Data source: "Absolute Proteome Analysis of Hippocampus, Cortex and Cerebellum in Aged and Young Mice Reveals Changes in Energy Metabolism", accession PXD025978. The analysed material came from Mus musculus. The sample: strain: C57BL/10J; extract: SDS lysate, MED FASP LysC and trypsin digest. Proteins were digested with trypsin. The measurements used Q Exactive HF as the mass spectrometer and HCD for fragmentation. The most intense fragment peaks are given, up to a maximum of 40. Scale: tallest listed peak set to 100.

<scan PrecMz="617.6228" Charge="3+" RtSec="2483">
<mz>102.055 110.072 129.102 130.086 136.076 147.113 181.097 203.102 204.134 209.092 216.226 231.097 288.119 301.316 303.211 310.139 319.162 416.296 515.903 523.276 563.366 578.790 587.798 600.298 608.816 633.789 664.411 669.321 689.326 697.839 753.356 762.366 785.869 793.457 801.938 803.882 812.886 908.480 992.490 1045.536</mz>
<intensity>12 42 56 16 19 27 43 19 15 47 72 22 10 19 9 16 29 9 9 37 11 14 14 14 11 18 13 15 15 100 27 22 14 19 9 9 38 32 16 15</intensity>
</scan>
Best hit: EPTEGYEHDETFLRK (99%)
Modified residues: none
Elemental formula: C81H119N21O29
Monoisotopic mass: 1849.8483 Da
Error: -0.9 ppm
Bond coverage: 13 of 14
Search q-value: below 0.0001
From protein: Multifunctional methyltransferase subunit TRM112-like protein (Trmt112, Q9DCG9)
Residues: 69-83
Organism: Mus musculus
Measured neutral mass: 1849.847 Da
Fragment assignments: 697.84 -> y(11)²⁺; 129.10 -> y(1)-H2O; 209.09 -> b(2)-H2O; 110.07 -> imm(H); 812.89 -> y(13)²⁺; 523.28 -> y(8)²⁺; 908.48 -> y(7); 753.36 -> y(12)-H2O²⁺; 147.11 -> y(1); 231.10 -> internal-TE; 762.37 -> y(12)²⁺; 793.46 -> y(6); 136.08 -> imm(Y); 203.10 -> internal-TE-CO; 130.09 -> y(1)-NH3; 310.14 -> b(3)-H2O; 669.32 -> y(10)²⁺; 1045.54 -> y(8); 689.33 -> y(11)-NH3²⁺; 578.79 -> y(9)-H2O²⁺; 587.80 -> y(9)²⁺; 664.41 -> y(5); 102.06 -> a(1); 563.37 -> y(4); 288.12 -> internal-TEG; 803.88 -> y(13)-H2O²⁺; 303.21 -> y(2); 416.30 -> y(3)